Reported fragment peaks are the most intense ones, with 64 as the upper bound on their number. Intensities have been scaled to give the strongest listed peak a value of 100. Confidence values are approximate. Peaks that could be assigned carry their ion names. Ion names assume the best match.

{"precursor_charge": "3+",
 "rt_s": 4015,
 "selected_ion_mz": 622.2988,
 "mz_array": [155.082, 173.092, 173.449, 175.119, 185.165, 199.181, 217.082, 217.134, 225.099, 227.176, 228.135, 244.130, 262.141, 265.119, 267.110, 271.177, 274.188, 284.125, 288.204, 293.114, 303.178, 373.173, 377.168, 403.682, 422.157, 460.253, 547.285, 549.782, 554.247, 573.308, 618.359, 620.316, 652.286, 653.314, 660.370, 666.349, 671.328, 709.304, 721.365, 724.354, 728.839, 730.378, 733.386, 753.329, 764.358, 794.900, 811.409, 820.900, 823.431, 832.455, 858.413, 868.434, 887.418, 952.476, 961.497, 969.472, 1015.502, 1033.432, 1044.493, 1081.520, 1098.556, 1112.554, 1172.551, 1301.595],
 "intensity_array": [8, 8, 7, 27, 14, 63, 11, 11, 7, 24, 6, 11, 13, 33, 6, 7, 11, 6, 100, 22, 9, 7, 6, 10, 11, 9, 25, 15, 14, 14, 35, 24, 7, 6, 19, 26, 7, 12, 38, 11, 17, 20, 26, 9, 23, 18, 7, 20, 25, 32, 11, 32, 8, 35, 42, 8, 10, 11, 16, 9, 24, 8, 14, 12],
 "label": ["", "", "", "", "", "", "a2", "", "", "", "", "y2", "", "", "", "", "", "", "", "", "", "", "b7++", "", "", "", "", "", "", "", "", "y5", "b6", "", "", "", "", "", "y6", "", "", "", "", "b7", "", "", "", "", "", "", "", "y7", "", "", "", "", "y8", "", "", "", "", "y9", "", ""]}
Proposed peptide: DEGGRHTPFFTGYRPQ
Conf.: 90%
Molecular formula: C83H117N25O25; Theoretical neutral mass: 1863.8652 Da; Explained intensity: 14%; Protein: Elongation factor Tu (tuf, Q8R603); Organism: Fusobacterium nucleatum; Precursor neutral mass: 1863.875 Da; Termini: one end was not made by the enzyme; Order not fixed by the main ion series: D1-H6, G12-R14, P15-Q16

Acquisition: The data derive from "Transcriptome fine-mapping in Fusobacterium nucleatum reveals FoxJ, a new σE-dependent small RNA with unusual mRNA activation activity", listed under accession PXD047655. Sample origin: Fusobacterium nucleatum subsp. nucleatum ATCC 23726. Experimental condition: strain: ATCC 23726; material: cells; genome: NZ_CP028109.1. Digestion of the proteins employed trypsin. Instrument: Orbitrap Fusion, HCD.